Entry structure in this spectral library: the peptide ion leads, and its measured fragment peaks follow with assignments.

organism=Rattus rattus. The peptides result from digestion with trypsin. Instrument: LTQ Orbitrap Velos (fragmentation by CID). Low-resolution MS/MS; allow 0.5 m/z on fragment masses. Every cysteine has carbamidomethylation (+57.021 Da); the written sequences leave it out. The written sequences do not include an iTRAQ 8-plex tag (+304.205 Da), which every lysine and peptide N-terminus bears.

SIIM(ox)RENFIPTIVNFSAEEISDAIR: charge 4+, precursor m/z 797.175
451.42 (I=120)
474.38 (I=208) y4
475.42 (I=105)
495.28 (I=332)
521.73 (I=115)
524.35 (I=195)
544.66 (I=422)
561.29 (I=240) y5
574.12 (I=119)
579.27 (I=119)
595.35 (I=177)
626.34 (I=136)
631.71 (I=102)
652.87 (I=151)
655.98 (I=112)
666.42 (I=353)
668.01 (I=111)
674.48 (I=289) y6
676.94 (I=212)
680.46 (I=109)
699.96 (I=268)
713.16 (I=1000) b9²⁺
714.17 (I=138)
729.84 (I=117)
732.59 (I=140)
741.46 (I=126)
761.56 (I=101) b10²⁺
764.73 (I=150)
812.20 (I=128) b11²⁺
838.25 (I=104)
860.72 (I=116)
863.54 (I=399)
869.08 (I=235)
876.57 (I=260)
896.48 (I=110)
898.76 (I=132)
905.37 (I=503)
910.53 (I=429)
918.36 (I=287) b13²⁺
919.10 (I=130)
931.81 (I=161)
932.55 (I=189) y8
934.63 (I=241)
943.72 (I=186)
967.37 (I=125)
975.49 (I=173) b14²⁺
976.17 (I=143)
989.77 (I=491)
1005.01 (I=825)
1039.64 (I=452) b15-H2O²⁺
1043.87 (I=273)
1048.82 (I=173) b15²⁺
1052.20 (I=127)
1088.61 (I=305)
1089.56 (I=108)
1090.66 (I=153) y10
1109.20 (I=137)
1128.23 (I=185)
1140.68 (I=302)
1141.68 (I=124)
1256.93 (I=125) b19²⁺
1257.66 (I=112)
1303.65 (I=178)
1450.87 (I=166) y13
Confidence: firm

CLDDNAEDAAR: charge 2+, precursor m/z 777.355
245.25 (I=35)
252.23 (I=44)
268.27 (I=45)
270.16 (I=238)
271.26 (I=51)
273.23 (I=36)
274.47 (I=40)
280.15 (I=157)
281.30 (I=38)
288.29 (I=124)
298.35 (I=45)
316.29 (I=69)
317.22 (I=124) y3
333.32 (I=153)
373.30 (I=58)
374.28 (I=91)
383.24 (I=39)
409.23 (I=147)
410.39 (I=65)
427.15 (I=105)
432.32 (I=55) y4
461.31 (I=52)
465.19 (I=103) b1
498.32 (I=64)
509.27 (I=64)
544.36 (I=34) y5-NH3
548.31 (I=86)
549.43 (I=133)
563.56 (I=39)
606.33 (I=163)
633.39 (I=41)
693.44 (I=185) b3
694.46 (I=60) b3 13C
715.54 (I=39)
716.48 (I=56)
729.53 (I=92) y7-NH3
730.60 (I=38) y7-NH3 13C
733.49 (I=1000)
734.47 (I=487)
735.38 (I=60)
741.50 (I=268)
742.40 (I=57)
746.29 (I=351) y7
747.43 (I=116) y7 13C
808.55 (I=240) b4
809.43 (I=56) b4 13C
844.43 (I=40) y8-NH3
861.60 (I=126) y8
862.48 (I=90) y8 13C
885.52 (I=118)
922.70 (I=74)
949.59 (I=127)
976.60 (I=118) y9 or b6-NH3
977.58 (I=121)
993.52 (I=77) b6
1089.70 (I=63) y10
1123.72 (I=63)
1232.77 (I=71)
1238.41 (I=32)
1249.61 (I=213)
1250.70 (I=99)
1308.58 (I=32) b9
1334.90 (I=33)
1335.77 (I=56)
Confidence: good

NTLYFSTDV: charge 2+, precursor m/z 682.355
201.22 (I=26)
205.22 (I=30)
207.27 (I=24)
214.33 (I=33)
215.13 (I=65) y2-H2O
217.11 (I=260)
219.31 (I=82)
221.25 (I=36)
223.32 (I=73)
224.22 (I=40)
225.18 (I=24)
227.24 (I=59)
233.13 (I=1000) y2
234.21 (I=79)
235.18 (I=209)
240.25 (I=49)
268.20 (I=37)
286.31 (I=92)
288.30 (I=46)
304.18 (I=92)
316.31 (I=29)
322.31 (I=26)
334.39 (I=70)
385.24 (I=170)
386.37 (I=26)
419.32 (I=155) b1
421.35 (I=214) y4
433.37 (I=55)
451.29 (I=222)
452.33 (I=33)
502.25 (I=22) b2-H2O
519.40 (I=29)
520.40 (I=105) b2
522.31 (I=27)
532.27 (I=68)
548.41 (I=42)
550.36 (I=29) y5-H2O
557.56 (I=67)
568.31 (I=263) y5
569.35 (I=78) y5 13C
596.39 (I=49)
614.39 (I=145)
615.27 (I=32)
633.44 (I=593) b3
634.47 (I=59) b3 13C
696.51 (I=24)
731.41 (I=250) y6
732.45 (I=26) y6 13C
796.70 (I=579) b4
797.56 (I=141) b4 13C
828.66 (I=29)
844.59 (I=28) y7
845.61 (I=36)
925.61 (I=37) b5-H2O
927.66 (I=22)
943.54 (I=394) b5
944.65 (I=128) b5 13C
945.60 (I=50)
1012.77 (I=37)
1030.81 (I=63)
1059.76 (I=22)
1131.73 (I=52) b7
1132.63 (I=22) b7 13C
1246.66 (I=80) b8
Confidence: firm